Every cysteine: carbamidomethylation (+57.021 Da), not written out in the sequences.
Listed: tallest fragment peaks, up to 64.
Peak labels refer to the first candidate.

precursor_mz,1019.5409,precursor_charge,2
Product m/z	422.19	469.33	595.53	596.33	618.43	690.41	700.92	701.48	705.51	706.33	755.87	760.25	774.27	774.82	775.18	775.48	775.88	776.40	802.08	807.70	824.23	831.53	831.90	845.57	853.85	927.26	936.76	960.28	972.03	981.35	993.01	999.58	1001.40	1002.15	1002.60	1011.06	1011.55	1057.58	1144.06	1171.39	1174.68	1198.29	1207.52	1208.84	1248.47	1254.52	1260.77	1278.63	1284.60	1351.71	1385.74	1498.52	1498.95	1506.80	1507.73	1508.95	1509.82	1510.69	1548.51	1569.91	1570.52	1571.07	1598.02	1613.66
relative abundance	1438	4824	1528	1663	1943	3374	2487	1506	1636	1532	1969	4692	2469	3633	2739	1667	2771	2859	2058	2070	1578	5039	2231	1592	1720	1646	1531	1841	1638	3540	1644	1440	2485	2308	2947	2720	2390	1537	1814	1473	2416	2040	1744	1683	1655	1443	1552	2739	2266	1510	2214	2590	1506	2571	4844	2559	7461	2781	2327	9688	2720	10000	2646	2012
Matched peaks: y8 at 760.25, y9 +A at 831.53, y11 +LL at 1057.58, y13 +NI at 1284.60, y14 +T at 1385.74, y16 +PS at 1569.91, b4 at 469.33, b9 at 981.35, b11 +LL at 1207.52, b12 +A at 1278.63, b13²⁺ +T at 690.41, b12-H2O at 1260.77
Proposed sequence: VMTHPSTNILLATGGPAMVK - 90%
Calculated mass: 2037.0751 Da
Explained intensity: 26%
Backbone bonds with an ion: 7 of 19
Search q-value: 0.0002
Precursor neutral mass: 2037.067 Da

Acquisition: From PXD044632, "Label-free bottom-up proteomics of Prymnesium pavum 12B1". The biological material was derived from Prymnesium parvum. Conditions of this sample: strain: 12B1; material: lyophilized cell pellet; extract: tryptic peptides (urea/SDS lysate). Protein cleavage by trypsin. Note that the data were acquired on Orbitrap Fusion with CID fragmentation. Fragment m/z values are accurate only to about 0.5.